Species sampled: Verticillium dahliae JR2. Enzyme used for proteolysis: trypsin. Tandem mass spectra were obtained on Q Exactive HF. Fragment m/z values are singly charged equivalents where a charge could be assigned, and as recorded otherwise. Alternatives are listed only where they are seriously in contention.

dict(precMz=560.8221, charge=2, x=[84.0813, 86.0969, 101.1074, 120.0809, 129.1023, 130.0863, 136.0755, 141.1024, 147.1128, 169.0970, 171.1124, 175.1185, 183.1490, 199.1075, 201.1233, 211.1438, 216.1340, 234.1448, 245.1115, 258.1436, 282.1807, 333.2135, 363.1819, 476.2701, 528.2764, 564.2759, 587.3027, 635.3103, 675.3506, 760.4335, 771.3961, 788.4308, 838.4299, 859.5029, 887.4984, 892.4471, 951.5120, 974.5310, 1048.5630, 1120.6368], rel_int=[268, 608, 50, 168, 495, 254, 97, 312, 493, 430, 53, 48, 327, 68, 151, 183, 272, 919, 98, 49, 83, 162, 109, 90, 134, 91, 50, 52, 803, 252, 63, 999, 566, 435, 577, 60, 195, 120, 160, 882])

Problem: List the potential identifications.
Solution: REELFLVSK (secure)

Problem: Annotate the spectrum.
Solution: {"147.1128": "y(1)+", "234.1448": "y(2)+", "333.2135": "y(3)+", "528.2764": "b(4)+", "675.3506": "b(5)+", "788.4308": "b(6)+", "887.4984": "b(7)+", "974.5310": "b(8)+", "129.1023": "y(1)-H2O+", "130.0863": "y(1)-NH3+", "216.1340": "y(2)-H2O+", "760.4335": "a(6)+", "859.5029": "a(7)+", "1120.6368": "parent+", "84.0813": "K-NH3 immonium", "86.0969": "L/I immonium", "101.1074": "K immonium", "120.0809": "F immonium"}